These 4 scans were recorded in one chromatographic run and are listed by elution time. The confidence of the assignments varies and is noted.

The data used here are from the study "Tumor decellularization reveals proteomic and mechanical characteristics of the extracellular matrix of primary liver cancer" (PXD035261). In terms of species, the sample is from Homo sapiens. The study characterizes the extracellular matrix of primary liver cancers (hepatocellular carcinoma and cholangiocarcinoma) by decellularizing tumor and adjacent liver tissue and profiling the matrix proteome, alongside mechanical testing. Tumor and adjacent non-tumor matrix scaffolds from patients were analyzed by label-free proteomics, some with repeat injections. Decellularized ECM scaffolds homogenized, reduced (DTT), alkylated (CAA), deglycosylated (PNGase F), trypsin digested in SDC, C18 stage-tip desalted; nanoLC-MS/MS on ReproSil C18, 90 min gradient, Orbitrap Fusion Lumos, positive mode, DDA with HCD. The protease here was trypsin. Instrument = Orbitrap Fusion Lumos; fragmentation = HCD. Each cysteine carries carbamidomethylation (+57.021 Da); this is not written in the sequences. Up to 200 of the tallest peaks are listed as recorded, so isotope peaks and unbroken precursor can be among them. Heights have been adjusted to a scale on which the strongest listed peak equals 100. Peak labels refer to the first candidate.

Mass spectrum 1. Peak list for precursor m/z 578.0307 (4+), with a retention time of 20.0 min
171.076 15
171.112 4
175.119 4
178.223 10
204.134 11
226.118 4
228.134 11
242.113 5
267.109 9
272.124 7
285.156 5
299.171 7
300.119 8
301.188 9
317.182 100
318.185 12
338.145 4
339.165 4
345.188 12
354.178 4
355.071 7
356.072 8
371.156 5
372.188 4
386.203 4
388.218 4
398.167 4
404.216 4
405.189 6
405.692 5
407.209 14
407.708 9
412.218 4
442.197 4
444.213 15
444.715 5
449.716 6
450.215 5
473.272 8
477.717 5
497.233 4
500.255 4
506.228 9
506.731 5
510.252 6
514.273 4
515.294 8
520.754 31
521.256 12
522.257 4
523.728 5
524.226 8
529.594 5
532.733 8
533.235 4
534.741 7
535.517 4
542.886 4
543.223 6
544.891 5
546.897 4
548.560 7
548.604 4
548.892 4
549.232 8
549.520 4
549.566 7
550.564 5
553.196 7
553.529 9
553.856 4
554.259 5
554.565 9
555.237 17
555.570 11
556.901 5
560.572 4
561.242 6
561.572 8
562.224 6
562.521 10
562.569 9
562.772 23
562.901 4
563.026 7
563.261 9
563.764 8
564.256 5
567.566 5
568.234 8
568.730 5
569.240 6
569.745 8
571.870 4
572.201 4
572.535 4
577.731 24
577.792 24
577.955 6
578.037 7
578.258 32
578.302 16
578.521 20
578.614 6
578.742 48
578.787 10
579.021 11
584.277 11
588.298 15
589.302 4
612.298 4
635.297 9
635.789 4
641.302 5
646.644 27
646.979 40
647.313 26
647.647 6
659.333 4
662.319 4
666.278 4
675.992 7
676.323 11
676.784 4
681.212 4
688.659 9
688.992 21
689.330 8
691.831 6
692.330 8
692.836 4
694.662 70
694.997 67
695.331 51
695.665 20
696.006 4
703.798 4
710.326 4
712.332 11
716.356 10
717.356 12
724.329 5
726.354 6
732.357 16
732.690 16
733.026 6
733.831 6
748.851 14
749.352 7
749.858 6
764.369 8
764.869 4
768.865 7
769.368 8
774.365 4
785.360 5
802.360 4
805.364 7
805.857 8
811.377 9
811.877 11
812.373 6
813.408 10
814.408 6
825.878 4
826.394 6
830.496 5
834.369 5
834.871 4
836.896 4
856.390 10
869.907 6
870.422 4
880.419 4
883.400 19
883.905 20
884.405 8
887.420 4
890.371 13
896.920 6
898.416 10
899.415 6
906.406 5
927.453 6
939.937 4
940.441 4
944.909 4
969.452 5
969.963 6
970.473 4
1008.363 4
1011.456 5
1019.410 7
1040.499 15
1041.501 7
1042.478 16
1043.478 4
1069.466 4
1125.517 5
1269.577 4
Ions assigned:
204.134 → y2
317.182 → y3
473.272 → y5
588.298 → y6
659.333 → y7
716.356 → y8
813.408 → y9
407.209 → y9 2+
927.453 → y11
1040.499 → y12
520.754 → y12 2+
646.644 → y21 3+
694.662 → y23 3+
732.357 → y24 3+
549.520 → y24 4+
228.134 → b3
285.156 → b4
372.188 → b5
691.831 → b15 2+
748.851 → b17 2+
299.171 → y3-H2O
354.178 → b5-H2O
226.118 → internal PGA
272.124 → internal DGV
300.119 → internal GEP[Oxidation]
371.156 → internal SP[Oxidation]GP[Oxidation]
398.167 → internal PGADG
412.218 → internal P[Oxidation]GP[Oxidation]K
497.233 → internal PGADGV
318.185 → y3 isotope
407.708 → y9 2+ isotope
521.256 → y12 2+ isotope
589.302 → y6 isotope
646.979 → y21 3+ isotope
647.313 → y21 3+ 2nd isotope
647.647 → y21 3+ 3rd isotope
692.330 → b15 2+ isotope
692.836 → b15 2+ 2nd isotope
694.997 → y23 3+ isotope
695.331 → y23 3+ 2nd isotope
695.665 → y23 3+ 3rd isotope
732.690 → y24 3+ isotope
733.026 → y24 3+ 2nd isotope
749.352 → b17 2+ isotope
749.858 → b17 2+ 2nd isotope
814.408 → y9 isotope
1041.501 → y12 isotope
Rank 1: GGLGSP[Oxidation]GP[Oxidation]KGDKGEP[Oxidation]GGPGADGVP[Oxidation]GK
Estimated confidence: very low, 35%
Other candidates: other - moderate, 65%

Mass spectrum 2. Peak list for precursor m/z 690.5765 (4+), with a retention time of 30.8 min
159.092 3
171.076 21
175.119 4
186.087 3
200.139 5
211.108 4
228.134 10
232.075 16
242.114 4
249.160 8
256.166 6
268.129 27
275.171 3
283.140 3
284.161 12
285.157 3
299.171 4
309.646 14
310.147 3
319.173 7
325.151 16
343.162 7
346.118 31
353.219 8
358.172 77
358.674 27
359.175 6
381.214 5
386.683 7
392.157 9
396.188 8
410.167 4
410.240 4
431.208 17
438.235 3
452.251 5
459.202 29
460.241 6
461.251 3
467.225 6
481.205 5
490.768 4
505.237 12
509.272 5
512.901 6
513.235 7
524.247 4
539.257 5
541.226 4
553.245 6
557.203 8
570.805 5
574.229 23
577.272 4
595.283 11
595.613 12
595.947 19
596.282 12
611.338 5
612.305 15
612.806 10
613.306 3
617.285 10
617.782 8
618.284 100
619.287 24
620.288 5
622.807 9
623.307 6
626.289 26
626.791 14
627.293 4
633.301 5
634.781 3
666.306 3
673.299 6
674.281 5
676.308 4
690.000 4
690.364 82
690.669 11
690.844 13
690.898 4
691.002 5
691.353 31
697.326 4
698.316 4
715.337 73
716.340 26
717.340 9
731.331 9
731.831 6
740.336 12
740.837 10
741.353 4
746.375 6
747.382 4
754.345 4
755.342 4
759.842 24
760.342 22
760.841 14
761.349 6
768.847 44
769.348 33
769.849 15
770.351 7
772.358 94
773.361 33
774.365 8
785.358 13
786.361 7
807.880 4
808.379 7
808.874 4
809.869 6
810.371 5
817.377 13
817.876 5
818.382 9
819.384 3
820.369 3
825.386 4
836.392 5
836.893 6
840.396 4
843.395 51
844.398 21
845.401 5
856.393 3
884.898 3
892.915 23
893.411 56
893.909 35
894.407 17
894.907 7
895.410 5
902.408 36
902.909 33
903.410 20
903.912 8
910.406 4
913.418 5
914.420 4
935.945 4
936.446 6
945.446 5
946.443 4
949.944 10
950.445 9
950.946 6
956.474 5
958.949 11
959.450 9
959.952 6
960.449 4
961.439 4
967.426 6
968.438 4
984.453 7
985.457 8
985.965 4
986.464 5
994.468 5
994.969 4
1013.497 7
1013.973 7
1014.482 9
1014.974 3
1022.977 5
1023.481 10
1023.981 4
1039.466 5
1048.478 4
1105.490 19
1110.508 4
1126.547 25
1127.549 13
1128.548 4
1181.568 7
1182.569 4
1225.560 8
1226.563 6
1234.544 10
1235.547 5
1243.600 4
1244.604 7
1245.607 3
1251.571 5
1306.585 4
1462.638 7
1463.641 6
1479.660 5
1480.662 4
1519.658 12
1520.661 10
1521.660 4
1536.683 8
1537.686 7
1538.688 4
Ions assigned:
175.119 → y1
319.173 → y3
505.237 → y5
618.284 → y6
309.646 → y6 2+
715.337 → y7
358.172 → y7 2+
772.358 → y8
386.683 → y8 2+
843.395 → y9
956.474 → y10
1013.497 → y11
1126.547 → y12
612.305 → y13 2+
186.087 → b2
283.140 → b3
984.453 → b11
1251.571 → b14
626.289 → b14 2+
1479.660 → b16
740.336 → b16 2+
1536.683 → b17
768.847 → b17 2+
817.377 → b18 2+
902.408 → b20 2+
958.949 → b21 2+
994.468 → b22 2+
1022.977 → b23 2+
697.326 → y7-H2O
698.316 → y7-NH3
754.345 → y8-H2O
825.386 → y9-H2O
410.167 → b5-NH3
481.205 → b6-NH3
910.406 → b10-NH3
967.426 → b11-NH3
1234.544 → b14-NH3
617.285 → b14-H2O 2+
666.306 → b15-NH3 2+
1462.638 → b16-NH3
731.331 → b16-H2O 2+
1519.658 → b17-NH3
759.842 → b17-H2O 2+
949.944 → b21-H2O 2+
985.457 → b22-H2O 2+
1013.973 → b23-H2O 2+
171.076 → internal P[Oxidation]G
211.108 → internal PP[Oxidation]
242.114 → internal GPS
268.129 → internal GPP[Oxidation]
284.161 → internal P[Oxidation]GL
299.171 → internal GLAG
325.151 → internal GPP[Oxidation]G
381.214 → internal PP[Oxidation]GL
452.251 → internal PP[Oxidation]GLA
509.272 → internal PP[Oxidation]GLAG
541.226 → internal PP[Oxidation]GESG
553.245 → internal PP[Oxidation]GPMG
310.147 → y6 2+ isotope
358.674 → y7 2+ isotope
359.175 → y7 2+ 2nd isotope
612.806 → y13 2+ isotope
613.306 → y13 2+ 2nd isotope
617.782 → b14-H2O 2+ isotope
619.287 → y6 isotope
620.288 → y6 2nd isotope
626.791 → b14 2+ isotope
627.293 → b14 2+ 2nd isotope
716.340 → y7 isotope
717.340 → y7 2nd isotope
731.831 → b16-H2O 2+ isotope
740.837 → b16 2+ isotope
755.342 → y8-H2O isotope
760.342 → b17-H2O 2+ isotope
760.841 → b17-H2O 2+ 2nd isotope
761.349 → b17-H2O 2+ 3rd isotope
769.348 → b17 2+ isotope
769.849 → b17 2+ 2nd isotope
770.351 → b17 2+ 3rd isotope
773.361 → y8 isotope
774.365 → y8 2nd isotope
817.876 → b18 2+ isotope
818.382 → b18 2+ 2nd isotope
844.398 → y9 isotope
845.401 → y9 2nd isotope
902.909 → b20 2+ isotope
903.410 → b20 2+ 2nd isotope
903.912 → b20 2+ 3rd isotope
950.445 → b21-H2O 2+ isotope
950.946 → b21-H2O 2+ 2nd isotope
959.450 → b21 2+ isotope
959.952 → b21 2+ 2nd isotope
960.449 → b21 2+ 3rd isotope
985.965 → b22-H2O 2+ isotope
986.464 → b22-H2O 2+ 2nd isotope
994.969 → b22 2+ isotope
1014.482 → b23-H2O 2+ isotope
1023.481 → b23 2+ isotope
1023.981 → b23 2+ 2nd isotope
1127.549 → y12 isotope
1128.548 → y12 2nd isotope
1235.547 → b14-NH3 isotope
1463.641 → b16-NH3 isotope
1480.662 → b16 isotope
1520.661 → b17-NH3 isotope
1521.660 → b17-NH3 2nd isotope
1537.686 → b17 isotope
1538.688 → b17 2nd isotope
Rank 1: QGPSGASGERGPP[Oxidation]GPMGPP[Oxidation]GLAGPP[Oxidation]GESGR
Estimated confidence: very low, 35%
Other candidates: other - moderate, 65%

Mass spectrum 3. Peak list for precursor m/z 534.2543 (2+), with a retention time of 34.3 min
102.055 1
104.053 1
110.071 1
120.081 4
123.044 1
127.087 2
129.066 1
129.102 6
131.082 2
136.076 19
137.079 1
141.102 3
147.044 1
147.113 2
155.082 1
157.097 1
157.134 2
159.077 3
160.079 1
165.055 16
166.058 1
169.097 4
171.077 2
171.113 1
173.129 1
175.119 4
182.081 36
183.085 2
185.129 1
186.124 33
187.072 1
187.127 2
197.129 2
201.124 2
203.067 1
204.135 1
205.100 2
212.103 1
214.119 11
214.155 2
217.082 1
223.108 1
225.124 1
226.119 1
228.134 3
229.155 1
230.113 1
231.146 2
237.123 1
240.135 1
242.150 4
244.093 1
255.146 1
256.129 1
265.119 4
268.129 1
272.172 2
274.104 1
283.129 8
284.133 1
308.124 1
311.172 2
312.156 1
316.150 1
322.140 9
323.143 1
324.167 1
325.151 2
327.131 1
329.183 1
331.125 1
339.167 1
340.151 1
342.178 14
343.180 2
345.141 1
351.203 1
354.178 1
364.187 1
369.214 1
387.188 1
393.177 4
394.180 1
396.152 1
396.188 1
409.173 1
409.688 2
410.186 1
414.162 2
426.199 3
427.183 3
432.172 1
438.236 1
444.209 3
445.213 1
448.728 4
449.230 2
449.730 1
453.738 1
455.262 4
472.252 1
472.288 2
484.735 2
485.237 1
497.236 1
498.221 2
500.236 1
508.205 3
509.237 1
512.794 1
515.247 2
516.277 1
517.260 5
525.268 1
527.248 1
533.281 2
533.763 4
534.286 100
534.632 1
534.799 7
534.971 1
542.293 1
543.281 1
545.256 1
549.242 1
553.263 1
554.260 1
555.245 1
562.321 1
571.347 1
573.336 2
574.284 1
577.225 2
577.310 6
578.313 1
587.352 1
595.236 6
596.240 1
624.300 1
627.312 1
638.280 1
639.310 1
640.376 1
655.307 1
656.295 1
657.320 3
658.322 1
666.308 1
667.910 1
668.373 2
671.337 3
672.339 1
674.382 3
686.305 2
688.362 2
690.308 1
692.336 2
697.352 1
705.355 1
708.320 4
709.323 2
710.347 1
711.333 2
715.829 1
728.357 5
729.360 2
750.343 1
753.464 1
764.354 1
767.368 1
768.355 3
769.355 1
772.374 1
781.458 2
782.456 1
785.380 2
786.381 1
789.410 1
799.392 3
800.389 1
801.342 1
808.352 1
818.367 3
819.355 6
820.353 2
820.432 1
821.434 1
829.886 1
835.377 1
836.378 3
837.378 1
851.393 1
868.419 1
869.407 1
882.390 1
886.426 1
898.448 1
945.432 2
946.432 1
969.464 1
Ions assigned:
182.081 → y1
624.300 → y5
242.150 → b2
329.183 → b3
444.209 → b4
772.374 → b7
886.426 → b8
808.352 → y7-H2O
225.124 → b2-NH3
311.172 → b3-H2O
312.156 → b3-NH3
426.199 → b4-H2O
427.183 → b4-NH3
555.245 → b5-H2O
868.419 → b8-H2O
869.407 → b8-NH3
214.155 → a2
331.125 → internal QSD
102.055 → immonium E
136.076 → immonium Y
137.079 → immonium Y isotope
183.085 → y1 isotope
445.213 → b4 isotope
Rank 1: LQSDEAKNY
Estimated confidence: high, 90%

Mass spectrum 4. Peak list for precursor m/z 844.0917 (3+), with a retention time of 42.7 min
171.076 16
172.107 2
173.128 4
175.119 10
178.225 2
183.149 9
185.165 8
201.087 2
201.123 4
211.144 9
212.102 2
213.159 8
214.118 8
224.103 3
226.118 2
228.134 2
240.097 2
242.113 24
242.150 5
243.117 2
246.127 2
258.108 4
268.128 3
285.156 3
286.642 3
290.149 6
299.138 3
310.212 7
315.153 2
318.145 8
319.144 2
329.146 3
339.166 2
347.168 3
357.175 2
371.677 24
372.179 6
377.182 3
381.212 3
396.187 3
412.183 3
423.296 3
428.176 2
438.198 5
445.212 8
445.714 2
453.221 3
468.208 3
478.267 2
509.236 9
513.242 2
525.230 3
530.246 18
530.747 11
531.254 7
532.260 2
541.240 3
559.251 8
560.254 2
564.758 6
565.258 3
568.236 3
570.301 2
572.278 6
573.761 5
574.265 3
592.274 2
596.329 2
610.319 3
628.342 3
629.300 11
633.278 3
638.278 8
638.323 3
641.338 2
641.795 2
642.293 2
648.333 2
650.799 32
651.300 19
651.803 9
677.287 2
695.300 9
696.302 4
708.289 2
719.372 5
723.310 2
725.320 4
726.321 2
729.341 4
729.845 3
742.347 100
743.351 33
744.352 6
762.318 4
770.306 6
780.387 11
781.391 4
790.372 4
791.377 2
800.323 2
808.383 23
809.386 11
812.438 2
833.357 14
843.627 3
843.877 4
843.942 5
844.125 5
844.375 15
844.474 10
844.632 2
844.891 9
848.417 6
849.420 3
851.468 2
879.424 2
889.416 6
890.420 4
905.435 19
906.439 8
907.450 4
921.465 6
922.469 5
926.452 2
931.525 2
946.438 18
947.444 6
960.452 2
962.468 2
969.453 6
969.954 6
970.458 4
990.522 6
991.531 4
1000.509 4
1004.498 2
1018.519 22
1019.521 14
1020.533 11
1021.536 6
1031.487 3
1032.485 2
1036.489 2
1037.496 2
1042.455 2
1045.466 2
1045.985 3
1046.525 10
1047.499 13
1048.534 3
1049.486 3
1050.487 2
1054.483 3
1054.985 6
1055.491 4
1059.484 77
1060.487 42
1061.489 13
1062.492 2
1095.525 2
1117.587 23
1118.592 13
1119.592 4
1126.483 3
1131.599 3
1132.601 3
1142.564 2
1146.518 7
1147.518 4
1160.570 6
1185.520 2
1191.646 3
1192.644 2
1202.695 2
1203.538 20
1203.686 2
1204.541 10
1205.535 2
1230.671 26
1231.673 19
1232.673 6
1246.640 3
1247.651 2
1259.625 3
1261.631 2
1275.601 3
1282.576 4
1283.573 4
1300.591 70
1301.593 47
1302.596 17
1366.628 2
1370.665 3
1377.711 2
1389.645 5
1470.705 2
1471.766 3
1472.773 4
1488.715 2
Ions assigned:
175.119 → y1
290.149 → y2
347.168 → y3
572.278 → y5
286.642 → y5 2+
629.300 → y6
315.153 → y6 2+
742.347 → y7
371.677 → y7 2+
889.416 → y8
445.212 → y8 2+
946.438 → y9
1059.484 → y10
530.246 → y10 2+
1146.518 → y11
573.761 → y11 2+
1203.538 → y12
1300.591 → y13
650.799 → y13 2+
1470.705 → y15
969.453 → y20 2+
1054.483 → y22 2+
213.159 → b2
310.212 → b3
423.296 → b4
931.525 → b10
1117.587 → b12
1230.671 → b13
1471.766 → b16
725.320 → y7-NH3
1042.455 → y10-NH3
564.758 → y11-H2O 2+
1185.520 → y12-H2O
1282.576 → y13-H2O
641.795 → y13-H2O 2+
960.452 → y20-H2O 2+
185.165 → a2
171.076 → internal P[Oxidation]G
183.149 → internal PL-CO
201.087 → internal AE
211.144 → internal PL
226.118 → internal PQ
240.097 → internal GAE-H2O
242.113 → internal P[Oxidation]GA
258.108 → internal GAE
268.128 → internal P[Oxidation]GP
318.145 → internal P[Oxidation]GF
339.166 → internal PP[Oxidation]GA
381.212 → internal PLP[Oxidation]G
396.187 → internal P[Oxidation]GPQ
412.183 → internal PGSP[Oxidation]G
428.176 → internal P[Oxidation]GAEG
438.198 → internal P[Oxidation]GPP[Oxidation]G
468.208 → internal PP[Oxidation]GAE
478.267 → internal PLP[Oxidation]GP
509.236 → internal P[Oxidation]GPP[Oxidation]GA
525.230 → internal PP[Oxidation]GAEG
559.251 → internal PGSP[Oxidation]GF
568.236 → internal P[Oxidation]GPQGD
243.117 → internal P[Oxidation]GA isotope
372.179 → y7 2+ isotope
445.714 → y8 2+ isotope
530.747 → y10 2+ isotope
531.254 → y10 2+ 2nd isotope
560.254 → internal PGSP[Oxidation]GF isotope
565.258 → y11-H2O 2+ isotope
574.265 → y11 2+ isotope
642.293 → y13-H2O 2+ isotope
651.300 → y13 2+ isotope
651.803 → y13 2+ 2nd isotope
726.321 → y7-NH3 isotope
743.351 → y7 isotope
744.352 → y7 2nd isotope
890.420 → y8 isotope
947.444 → y9 isotope
969.954 → y20 2+ isotope
970.458 → y20 2+ 2nd isotope
1054.985 → y22 2+ isotope
1055.491 → y22 2+ 2nd isotope
1060.487 → y10 isotope
1061.489 → y10 2nd isotope
1062.492 → y10 3rd isotope
1118.592 → b12 isotope
1119.592 → b12 2nd isotope
1147.518 → y11 isotope
1204.541 → y12 isotope
1205.535 → y12 2nd isotope
1231.673 → b13 isotope
1232.673 → b13 2nd isotope
1283.573 → y13-H2O isotope
1301.593 → y13 isotope
1302.596 → y13 2nd isotope
1472.773 → b16 isotope
Rank 1: IVPLP[Oxidation]GPP[Oxidation]GAEGLPGSP[Oxidation]GFP[Oxidation]GPQGDR
Estimated confidence: moderate, 70%
Other candidates: other - very low, 30%